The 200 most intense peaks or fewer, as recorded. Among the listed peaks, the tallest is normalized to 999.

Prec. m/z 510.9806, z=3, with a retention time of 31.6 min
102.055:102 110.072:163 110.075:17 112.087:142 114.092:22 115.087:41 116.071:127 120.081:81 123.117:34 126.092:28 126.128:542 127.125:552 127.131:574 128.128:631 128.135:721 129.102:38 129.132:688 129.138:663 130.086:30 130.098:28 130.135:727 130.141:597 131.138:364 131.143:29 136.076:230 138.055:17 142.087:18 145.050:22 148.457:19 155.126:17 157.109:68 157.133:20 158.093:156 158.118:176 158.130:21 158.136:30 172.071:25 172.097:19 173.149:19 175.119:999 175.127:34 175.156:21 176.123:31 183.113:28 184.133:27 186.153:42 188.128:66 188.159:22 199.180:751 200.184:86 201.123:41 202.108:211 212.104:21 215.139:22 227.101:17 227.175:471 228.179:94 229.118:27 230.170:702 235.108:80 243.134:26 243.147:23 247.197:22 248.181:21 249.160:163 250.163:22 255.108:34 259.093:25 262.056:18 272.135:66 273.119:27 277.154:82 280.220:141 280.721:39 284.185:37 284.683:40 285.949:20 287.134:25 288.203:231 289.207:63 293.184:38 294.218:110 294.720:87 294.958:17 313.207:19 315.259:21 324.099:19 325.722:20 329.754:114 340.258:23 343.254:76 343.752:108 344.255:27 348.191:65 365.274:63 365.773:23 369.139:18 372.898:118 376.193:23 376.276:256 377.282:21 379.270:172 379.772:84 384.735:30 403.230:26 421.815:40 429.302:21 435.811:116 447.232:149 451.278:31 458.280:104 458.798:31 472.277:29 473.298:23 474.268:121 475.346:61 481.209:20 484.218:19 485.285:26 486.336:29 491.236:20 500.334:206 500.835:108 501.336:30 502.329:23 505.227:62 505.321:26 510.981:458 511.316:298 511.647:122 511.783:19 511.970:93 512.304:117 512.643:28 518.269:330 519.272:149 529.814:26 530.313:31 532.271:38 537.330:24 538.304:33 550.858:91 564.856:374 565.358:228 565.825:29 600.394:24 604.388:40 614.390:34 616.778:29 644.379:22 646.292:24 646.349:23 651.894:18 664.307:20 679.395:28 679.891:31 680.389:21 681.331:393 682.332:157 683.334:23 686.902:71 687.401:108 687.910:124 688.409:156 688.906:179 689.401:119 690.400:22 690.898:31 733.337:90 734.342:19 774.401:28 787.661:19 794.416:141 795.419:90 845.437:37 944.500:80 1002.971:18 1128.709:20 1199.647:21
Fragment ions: y1 +R = 175.12, y3 +VE = 403.23, y4 +E = 532.27, y6 +LE = 774.40, y7 +A = 845.44, y8 +V = 944.50, b1^2 +[TMT6plex]-K[TMT6plex] = 294.22, b2^2 +V = 343.75, b3^2 +A = 379.27, b4^2 +L = 435.81, b5^2 +E = 500.33, b6 +E = 1128.71, b6^2 = 564.86, b7^2 +V = 614.39, y1-H2O = 157.11, y1-NH3 = 158.09, y2-NH3 = 287.13, prec^3 = 510.98, imm E = 102.06, imm R-NH3 = 112.09, whole tag = 230.17, tag reporter = 126.13, tag reporter = 127.13, tag reporter = 127.13, tag reporter = 128.13, tag reporter = 128.14, tag reporter = 129.13, tag reporter = 129.14, tag reporter = 130.14, tag reporter = 130.14, tag reporter = 131.14, tag reporter = 131.14, y1 iso1 = 176.12, b1^2 iso1 = 294.72, b2^2 iso1 = 344.26, b3^2 iso1 = 379.77, b5^2 iso1 = 500.84, b5^2 iso2 = 501.34, prec^3 iso1 = 511.32, prec^3 iso2 = 511.65, b6^2 iso1 = 565.36
Best hit: [TMT6plex]-K[TMT6plex]VALEEVER
Match confidence: 0.99
Formula: C62[13C]8H121N15[15N]2O20; Theoretical neutral mass: 1529.9183 Da; Cleavages seen: 8 of 8; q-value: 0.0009; Stretches of unproven order: none

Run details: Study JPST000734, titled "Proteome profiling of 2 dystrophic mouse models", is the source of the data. The sample derives from Mus musculus. Proteins were proteolysed with trypsin. Instrument: Q Exactive (fragmentation by HCD).